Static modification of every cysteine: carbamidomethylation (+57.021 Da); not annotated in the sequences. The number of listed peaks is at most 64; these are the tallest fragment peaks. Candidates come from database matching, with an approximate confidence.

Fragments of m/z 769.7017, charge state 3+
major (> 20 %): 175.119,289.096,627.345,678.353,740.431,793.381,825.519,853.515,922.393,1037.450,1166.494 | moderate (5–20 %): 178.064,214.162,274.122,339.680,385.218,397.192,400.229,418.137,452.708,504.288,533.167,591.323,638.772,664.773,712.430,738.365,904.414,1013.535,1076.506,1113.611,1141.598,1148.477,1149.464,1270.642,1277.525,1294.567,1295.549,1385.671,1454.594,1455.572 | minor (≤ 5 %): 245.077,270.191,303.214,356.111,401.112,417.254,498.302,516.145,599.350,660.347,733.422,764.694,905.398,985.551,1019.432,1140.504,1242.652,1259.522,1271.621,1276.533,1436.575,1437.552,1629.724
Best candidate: LRDIEIICQEDEDSSSNKR - 0.98
Modified residues: only the fixed ones
Mass error: +1.0 ppm
Matched intensity: 86%
Backbone bonds with an ion: 17 of 18
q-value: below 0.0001
Source protein: Microtubule-associated protein RP/EB family member 1 (DPMN_155014, A0A9D4J7I1)
Neutral mass: 2306.083 Da
Fragment assignments: y1+ +R (175.119), y2+ +K (303.214), y3+ +N (417.254), y4+ +S (504.288), y5+ +S (591.323), y6+ +S (678.353), y6++ (339.680), y7+ +D (793.381), y7++ (397.192), y9+ +DE (1037.450), y10+ +E (1166.494), y11+ +Q (1294.567), y12+ +C (1454.594), y15++ +EII (905.398), b2+ +LR (270.191), b3+ +D (385.218), b4+ +I (498.302), b5+ +E (627.345), b6+ +I (740.431), b7+ +I (853.515), b8+ +C (1013.535), b9+ +Q (1141.598), b10+ +E (1270.642), b11+ +D (1385.671), b13+ +ED (1629.724), y3-NH3+ (400.229), y6-H2O+ (660.347), y8-H2O+ (904.414), y8-H2O++ (452.708), y9-H2O+ (1019.432), y10-H2O+ (1148.477), y10-NH3+ (1149.464), y11-H2O+ (1276.533), y11-NH3+ (1277.525), y11-H2O++ (638.772), y12-H2O+ (1436.575), y12-NH3+ (1437.552), a5+ (599.350), a6+ (712.430), a7+ (825.519), a8+ (985.551), a9+ (1113.611), a10+ (1242.652), int(ED) (245.077), int(IC) (274.122), int(CQ) (289.096), int(CQE) (418.137), int(CQED) (533.167)

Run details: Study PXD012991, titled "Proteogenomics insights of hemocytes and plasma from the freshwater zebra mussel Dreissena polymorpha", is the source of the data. Origin (species): Dreissena polymorpha. Proteins were digested with trypsin. The spectra were recorded on Q Exactive.